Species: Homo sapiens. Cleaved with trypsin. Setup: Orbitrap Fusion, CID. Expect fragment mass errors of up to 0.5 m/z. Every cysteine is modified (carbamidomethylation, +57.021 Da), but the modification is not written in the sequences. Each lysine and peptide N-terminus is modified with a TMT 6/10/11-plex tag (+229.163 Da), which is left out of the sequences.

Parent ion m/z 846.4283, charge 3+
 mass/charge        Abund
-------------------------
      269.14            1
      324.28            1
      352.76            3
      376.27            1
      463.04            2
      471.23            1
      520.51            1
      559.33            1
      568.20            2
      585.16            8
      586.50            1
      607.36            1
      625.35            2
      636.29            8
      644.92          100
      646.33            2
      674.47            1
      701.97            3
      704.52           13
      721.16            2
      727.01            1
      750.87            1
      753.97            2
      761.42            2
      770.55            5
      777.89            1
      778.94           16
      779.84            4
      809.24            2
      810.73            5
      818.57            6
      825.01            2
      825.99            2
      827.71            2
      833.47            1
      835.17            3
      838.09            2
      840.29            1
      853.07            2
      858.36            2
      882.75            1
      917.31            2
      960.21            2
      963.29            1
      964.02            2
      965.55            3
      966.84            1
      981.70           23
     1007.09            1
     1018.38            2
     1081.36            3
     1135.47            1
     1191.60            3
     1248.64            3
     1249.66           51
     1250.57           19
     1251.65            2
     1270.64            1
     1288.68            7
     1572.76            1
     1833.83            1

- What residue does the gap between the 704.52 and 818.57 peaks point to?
  Difference 114.05, in line with asparagine (N) (residue mass 114.04).

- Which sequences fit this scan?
  LGDFFGDPGNPPEFNPSGSK (prob. 0.99)

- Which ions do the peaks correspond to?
  352.76,y5++
636.29,y10-H2O++ or y10-NH3++
644.92,y10++
701.97,y11++
704.52,y5
778.94,y13++
818.57,y6
827.71,y14-H2O++
917.31,b15++
965.55,y7
981.70,b7
1081.36,b19++
1191.60,y9
1249.66,b10
1250.57,b10 isotope
1288.68,y10
1572.76,b13

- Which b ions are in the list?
  b7, b10, b13, b15 and b19.

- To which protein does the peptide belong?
  General transcription factor IIH subunit 3 (GTF2H3, Q13889), residues 78 to 97.

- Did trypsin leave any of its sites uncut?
  It has none.

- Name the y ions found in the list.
  y5, y6, y7, y9, y10, y11 and y13.